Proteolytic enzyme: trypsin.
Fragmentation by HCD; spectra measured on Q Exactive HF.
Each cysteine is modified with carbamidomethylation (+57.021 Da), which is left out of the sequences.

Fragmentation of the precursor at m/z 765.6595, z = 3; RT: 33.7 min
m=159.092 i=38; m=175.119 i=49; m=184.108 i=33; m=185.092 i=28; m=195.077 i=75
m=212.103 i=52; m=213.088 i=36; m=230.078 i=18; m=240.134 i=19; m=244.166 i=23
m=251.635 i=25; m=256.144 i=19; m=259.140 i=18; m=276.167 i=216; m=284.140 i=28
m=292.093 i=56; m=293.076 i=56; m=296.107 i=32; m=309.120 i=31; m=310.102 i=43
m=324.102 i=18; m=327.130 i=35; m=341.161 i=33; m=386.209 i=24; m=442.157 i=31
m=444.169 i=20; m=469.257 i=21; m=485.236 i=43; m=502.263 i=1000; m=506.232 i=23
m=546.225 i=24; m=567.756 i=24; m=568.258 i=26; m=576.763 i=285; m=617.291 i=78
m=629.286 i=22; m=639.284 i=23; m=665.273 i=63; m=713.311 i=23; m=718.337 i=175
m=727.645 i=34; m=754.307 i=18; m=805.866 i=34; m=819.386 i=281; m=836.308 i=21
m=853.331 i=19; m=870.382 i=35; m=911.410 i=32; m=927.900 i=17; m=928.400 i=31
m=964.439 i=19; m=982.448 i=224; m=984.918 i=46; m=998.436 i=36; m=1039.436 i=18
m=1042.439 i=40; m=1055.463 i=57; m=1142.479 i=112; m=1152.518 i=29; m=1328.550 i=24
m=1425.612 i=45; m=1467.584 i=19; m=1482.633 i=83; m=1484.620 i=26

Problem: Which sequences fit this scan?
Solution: NPDNDEKGPWCYTTDPETR
Estimated probability: 0.99
Other possibilities: nothing close

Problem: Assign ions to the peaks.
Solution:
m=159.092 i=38 [imm W]; m=175.119 i=49 [y1]; m=184.108 i=33 [a2]; m=185.092 i=28 [internal-PD-CO]; m=195.077 i=75 [b2-NH3]
m=212.103 i=52 [b2]; m=213.088 i=36 [internal-PD]; m=230.078 i=18 [internal-DN]; m=240.134 i=19 [?]; m=244.166 i=23 [?]
m=251.635 i=25 [y4++]; m=256.144 i=19 [internal-PW-CO]; m=259.140 i=18 [y2-NH3]; m=276.167 i=216 [y2]; m=284.140 i=28 [internal-PW]
m=292.093 i=56 [?]; m=293.076 i=56 [?]; m=296.107 i=32 [internal-CY-CO]; m=309.120 i=31 [b3-H2O]; m=310.102 i=43 [b3-NH3]
m=324.102 i=18 [internal-CY]; m=327.130 i=35 [b3]; m=341.161 i=33 [internal-GPW]; m=386.209 i=24 [?]; m=442.157 i=31 [internal-PDND]
m=444.169 i=20 [internal-PWC]; m=469.257 i=21 [internal-KGPW]; m=485.236 i=43 [y4-NH3]; m=502.263 i=1000 [y4]; m=506.232 i=23 [?]
m=546.225 i=24 [?]; m=567.756 i=24 [?]; m=568.258 i=26 [?]; m=576.763 i=285 [?]; m=617.291 i=78 [y5]
m=629.286 i=22 [?]; m=639.284 i=23 [?]; m=665.273 i=63 [?]; m=713.311 i=23 [y11++]; m=718.337 i=175 [y6]
m=727.645 i=34 [y18+++]; m=754.307 i=18 [?]; m=805.866 i=34 [y13++]; m=819.386 i=281 [y7]; m=836.308 i=21 [?]
m=853.331 i=19 [b8-NH3]; m=870.382 i=35 [y14++]; m=911.410 i=32 [?]; m=927.900 i=17 [y15++]; m=928.400 i=31 [y15++ 13C]
m=964.439 i=19 [y8-H2O]; m=982.448 i=224 [y8]; m=984.918 i=46 [y16++]; m=998.436 i=36 [?]; m=1039.436 i=18 [?]
m=1042.439 i=40 [y17++]; m=1055.463 i=57 [?]; m=1142.479 i=112 [y9]; m=1152.518 i=29 [?]; m=1328.550 i=24 [y10]
m=1425.612 i=45 [y11]; m=1467.584 i=19 [?]; m=1482.633 i=83 [y12]; m=1484.620 i=26 [?]